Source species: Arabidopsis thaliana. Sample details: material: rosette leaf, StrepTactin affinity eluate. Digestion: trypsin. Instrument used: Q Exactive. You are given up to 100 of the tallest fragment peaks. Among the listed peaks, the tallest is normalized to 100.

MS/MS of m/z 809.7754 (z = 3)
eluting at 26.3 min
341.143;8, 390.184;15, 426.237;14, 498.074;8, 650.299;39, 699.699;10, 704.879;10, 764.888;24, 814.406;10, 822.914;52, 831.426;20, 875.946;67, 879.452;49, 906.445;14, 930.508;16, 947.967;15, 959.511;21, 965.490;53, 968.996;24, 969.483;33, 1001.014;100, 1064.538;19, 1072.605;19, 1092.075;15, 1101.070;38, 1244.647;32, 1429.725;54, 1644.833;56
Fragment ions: 831.426 -> y7; 959.511 -> y8 +K; 1072.605 -> y9 +L; 1244.647 -> y11 +GD; 1429.725 -> y13 +GQ; 1644.833 -> y15 +NT; 822.914 -> y15++; 879.452 -> y16++ +I; 965.490 -> y18++ +TA; 1001.014 -> y19++ +A; 1101.070 -> y21++ +SI; 814.406 -> y7-NH3; 906.445 -> y17-NH3++; 1092.075 -> y21-H2O++
First choice: LISIATAINTGQGDLKVENVDQK
P(correct): 0.90
Modifications: none | Elemental formula: C104H179N29O37 | Calculated monoisotopic mass: 2426.3017 Da | Backbone bonds with an ion: 10 of 22 | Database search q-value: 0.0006 | Neutral mass: 2426.304 Da | Residues whose order the peaks leave open: S3-I4, T6-A7, N9-T10, G11-Q12, G13-D14, V17-K23